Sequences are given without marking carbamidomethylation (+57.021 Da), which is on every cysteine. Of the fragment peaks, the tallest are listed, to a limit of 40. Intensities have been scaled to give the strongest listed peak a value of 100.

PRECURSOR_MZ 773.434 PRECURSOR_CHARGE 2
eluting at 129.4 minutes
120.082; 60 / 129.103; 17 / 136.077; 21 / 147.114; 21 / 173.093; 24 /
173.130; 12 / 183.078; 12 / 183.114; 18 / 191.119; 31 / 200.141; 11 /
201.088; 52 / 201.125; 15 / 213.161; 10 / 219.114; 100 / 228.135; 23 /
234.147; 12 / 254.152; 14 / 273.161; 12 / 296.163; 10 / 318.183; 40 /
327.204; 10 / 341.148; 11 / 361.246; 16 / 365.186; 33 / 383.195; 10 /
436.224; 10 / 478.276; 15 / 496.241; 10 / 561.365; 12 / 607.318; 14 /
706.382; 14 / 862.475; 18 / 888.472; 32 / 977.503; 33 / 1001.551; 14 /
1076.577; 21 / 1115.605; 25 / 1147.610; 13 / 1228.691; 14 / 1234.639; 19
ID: FAVLNIDPDSITIK (prob. 99%)
Formula: C71H116N16O22
Theoretical neutral mass: 1544.8450 Da
Share of listed intensity explained: 57%
Backbone bonds with an ion: 8 of 13
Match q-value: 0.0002
Source protein: Mis12p (MIS12, A0A1D8PRL4)
Residues: 596-609
Protein's organism: Candida albicans
Precursor neutral mass: 1544.853 Da
Order not fixed by the main ion series: F1-A2, D7-D9, S10-I11, T12-I13
Matched peaks: y1 at 147.114 | y3 at 361.246 | y5 at 561.365 | y8 at 888.472 | y9 at 1001.551 | y10 at 1115.605 | y11 at 1228.691 | b2 at 219.114 | b3 at 318.183 | y1-H2O at 129.103 | y8-NH3²⁺ at 436.224 | a2 at 191.119 | internal-SI-CO at 173.130 | internal-SI-H2O at 183.114 | internal-LN-CO at 200.141 | internal-SI at 201.125 | internal-VL at 213.161 | internal-LN at 228.135 | internal-VLN at 327.204 | imm F at 120.082
Apparently also in the isolation window: EALSAVDGVVEIMSK [z=2] - b2 at 201.088 | y2 at 234.147 | y3 at 365.186 | y4 at 478.276 | y5 at 607.318 | y6 at 706.382 | y8 at 862.475 | y9 at 977.503 | y10 at 1076.577 | y11 at 1147.610 | y12 at 1234.639

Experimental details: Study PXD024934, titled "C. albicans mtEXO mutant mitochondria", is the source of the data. Organism: Candida albicans. The protein sample was treated with trypsin for digestion. Mass spectrometer LTQ Orbitrap Elite, fragmentation HCD.